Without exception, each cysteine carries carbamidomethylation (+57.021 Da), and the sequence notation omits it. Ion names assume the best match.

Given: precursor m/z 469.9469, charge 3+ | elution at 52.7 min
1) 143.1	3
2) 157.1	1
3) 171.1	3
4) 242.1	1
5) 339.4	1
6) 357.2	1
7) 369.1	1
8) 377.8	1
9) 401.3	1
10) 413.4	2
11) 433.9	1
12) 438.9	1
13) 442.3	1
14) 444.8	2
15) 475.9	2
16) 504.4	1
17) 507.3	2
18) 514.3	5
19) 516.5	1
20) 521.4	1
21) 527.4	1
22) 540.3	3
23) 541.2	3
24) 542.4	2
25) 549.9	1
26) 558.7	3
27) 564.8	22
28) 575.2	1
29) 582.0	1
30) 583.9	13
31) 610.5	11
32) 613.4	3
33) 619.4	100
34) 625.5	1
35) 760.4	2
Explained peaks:
514.3 → y4
613.4 → y5 +V
540.3 → y9++
583.9 → y10++ +S
619.4 → y11++ +A
413.4 → y11+++
171.1 → b2 +GI
610.5 → y11-H2O++
143.1 → a2
Plausible peptides:
- GIASETHVVLILR (0.99)
Molecular formula: C63H110N18O18 | Calculated monoisotopic mass: 1406.8245 Da | Bond coverage: 5 of 12 | Precursor neutral mass: 1406.819 Da | Order taken from the database: G1-I2, E5-V8, L10-R13

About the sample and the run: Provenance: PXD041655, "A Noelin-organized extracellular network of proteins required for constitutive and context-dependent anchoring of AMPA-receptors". Species listed for the study: Mus musculus and Rattus norvegicus. Sample details: method: Orbitrap Elite, nanoLC-MS/MS, CID top-10, positive; genotype: wild type; treatment: affinity purification with anti-GluA1-4 antibody mix. Proteolytic enzyme: trypsin. The experiment used CID for fragmentation. The fragment scans are low resolution (about ±0.5 m/z).